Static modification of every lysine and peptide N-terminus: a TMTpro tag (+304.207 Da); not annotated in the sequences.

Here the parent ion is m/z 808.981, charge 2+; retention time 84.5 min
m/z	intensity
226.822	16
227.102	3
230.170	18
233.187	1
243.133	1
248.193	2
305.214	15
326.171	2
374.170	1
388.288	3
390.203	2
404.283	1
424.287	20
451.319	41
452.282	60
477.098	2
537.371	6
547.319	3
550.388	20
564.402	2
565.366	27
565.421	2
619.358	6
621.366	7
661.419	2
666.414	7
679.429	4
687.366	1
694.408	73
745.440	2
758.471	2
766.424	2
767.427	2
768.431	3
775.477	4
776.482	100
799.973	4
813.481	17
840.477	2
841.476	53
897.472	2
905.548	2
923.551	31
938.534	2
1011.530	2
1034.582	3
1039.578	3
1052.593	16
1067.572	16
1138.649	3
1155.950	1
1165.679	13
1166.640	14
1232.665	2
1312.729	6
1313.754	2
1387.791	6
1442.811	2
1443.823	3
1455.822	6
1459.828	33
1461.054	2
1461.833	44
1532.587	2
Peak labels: 451.319 = y1; 550.388 = y2; 679.429 = y3; 776.482 = y4; 923.551 = y5; 1052.593 = y6; 1165.679 = y7; 452.282 = b1; 565.366 = b2; 694.408 = b3; 841.476 = b4; 938.534 = b5; 1067.572 = b6; 1166.640 = b7; 661.419 = y3-H2O; 758.471 = y4-H2O; 905.548 = y5-H2O; 1034.582 = y6-H2O; 424.287 = a1; 537.371 = a2; 666.414 = a3; 813.481 = a4; 1039.578 = a6; 1138.649 = a7; 799.973 = prec-H2O^2; 227.102 = internal-PE; 243.133 = internal-IE; 326.171 = internal-PEV; 374.170 = internal-EFP; 390.203 = internal-IEF; 305.214 = tag ion
Possible sequences: {"FIEFPEVK": "99%"}
Calculated mass: 1615.9471 Da; Share of listed intensity explained: 74%; Observed mass: 1615.947 Da; Order taken from the database: none

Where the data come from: Proteins were subjected to digestion with trypsin. Instrument of acquisition: Orbitrap Fusion Lumos.